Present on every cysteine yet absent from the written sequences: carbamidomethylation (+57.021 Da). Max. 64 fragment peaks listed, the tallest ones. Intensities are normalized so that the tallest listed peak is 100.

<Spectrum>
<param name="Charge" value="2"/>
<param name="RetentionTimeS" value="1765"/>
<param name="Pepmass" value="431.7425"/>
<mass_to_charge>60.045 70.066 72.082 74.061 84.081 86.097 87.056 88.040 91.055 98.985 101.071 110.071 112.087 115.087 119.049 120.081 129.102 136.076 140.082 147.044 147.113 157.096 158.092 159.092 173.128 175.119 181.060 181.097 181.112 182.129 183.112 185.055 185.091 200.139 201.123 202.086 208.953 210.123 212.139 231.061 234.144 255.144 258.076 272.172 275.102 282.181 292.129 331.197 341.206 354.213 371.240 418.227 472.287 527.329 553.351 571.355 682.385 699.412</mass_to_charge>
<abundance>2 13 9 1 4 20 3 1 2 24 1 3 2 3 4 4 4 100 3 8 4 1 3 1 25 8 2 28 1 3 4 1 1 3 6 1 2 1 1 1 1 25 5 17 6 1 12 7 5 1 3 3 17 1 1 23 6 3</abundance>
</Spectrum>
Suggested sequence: YQVTVPR
How sure: 99%
Elemental formula: C39H63N11O11; Calculated mass: 861.4709 Da; Precursor mass error: -0.5 ppm; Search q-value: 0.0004; Protein: Protein AHNAK2 (AHNAK2, Q8IVF2); Location: 4795-4801; Residues the ladder does not order: none
Fragment matches:
m/z 175.119: y1
m/z 272.172: y2
m/z 371.240: y3
m/z 472.287: y4
m/z 571.355: y5
m/z 699.412: y6
m/z 292.129: b2
m/z 158.092: y1-17
m/z 255.144: y2-17
m/z 354.213: y3-17
m/z 682.385: y6-17
m/z 341.206: y6-18^2
m/z 275.102: b2-17
m/z 173.128: int(VT-28)
m/z 183.112: int(VT-18)
m/z 201.123: int(VT)
m/z 70.066: imm(P)
m/z 72.082: imm(V)
m/z 74.061: imm(T)
m/z 101.071: imm(Q)
m/z 112.087: imm(R-17)
m/z 136.076: imm(Y)

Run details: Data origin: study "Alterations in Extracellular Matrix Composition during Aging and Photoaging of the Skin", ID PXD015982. In terms of species, the sample is from Homo sapiens. The sample: material: skin, inner arm (sun-protected). Digestion of the proteins employed trypsin. Analysis was carried out on LTQ Orbitrap Velos.